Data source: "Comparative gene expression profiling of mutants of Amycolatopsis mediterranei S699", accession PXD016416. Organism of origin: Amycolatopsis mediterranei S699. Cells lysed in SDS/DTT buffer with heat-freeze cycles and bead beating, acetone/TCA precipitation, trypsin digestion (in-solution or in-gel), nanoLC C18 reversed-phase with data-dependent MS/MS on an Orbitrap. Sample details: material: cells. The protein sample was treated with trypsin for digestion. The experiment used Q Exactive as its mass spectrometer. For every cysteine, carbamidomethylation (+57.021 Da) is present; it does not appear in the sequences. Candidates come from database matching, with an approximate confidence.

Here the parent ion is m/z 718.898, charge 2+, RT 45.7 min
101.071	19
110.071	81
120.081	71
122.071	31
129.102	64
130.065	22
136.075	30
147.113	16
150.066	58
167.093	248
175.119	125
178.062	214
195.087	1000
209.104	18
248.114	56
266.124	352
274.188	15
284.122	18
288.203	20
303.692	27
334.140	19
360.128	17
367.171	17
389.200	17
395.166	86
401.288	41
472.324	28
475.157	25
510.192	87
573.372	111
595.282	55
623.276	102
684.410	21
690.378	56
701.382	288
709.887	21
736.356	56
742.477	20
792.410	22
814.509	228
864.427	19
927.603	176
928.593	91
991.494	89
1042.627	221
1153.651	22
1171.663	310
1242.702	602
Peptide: GHAEDLLQTALLR (0.99)
Mods: none
Calculated mass: 1435.7783 Da
Share of listed intensity explained: 78%
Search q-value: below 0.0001
From protein: ECF subfamily RNA polymerase sigma-24 factor (RAM_07345, A0A9R0NSU7)
Protein positions: 22-34
Neutral mass: 1435.781 Da
Peak labels: 101.071 [imm(Q)], 110.071 [imm(H)], 167.093 [a2], 175.119 [y1], 195.087 [b2], 209.104 [int HA], 248.114 [b3-H2O], 266.124 [b3], 288.203 [y2], 367.171 [a4], 395.166 [b4], 401.288 [y3], 472.324 [y4], 510.192 [b5], 573.372 [y5], 595.282 [a6], 623.276 [b6], 684.410 [y6-NH3], 690.378 [y12^2], 709.887 [prec-H2O^2], 736.356 [b7], 814.509 [y7], 864.427 [b8], 927.603 [y8], 1042.627 [y9], 1153.651 [y10-H2O], 1171.663 [y10], 1242.702 [y11]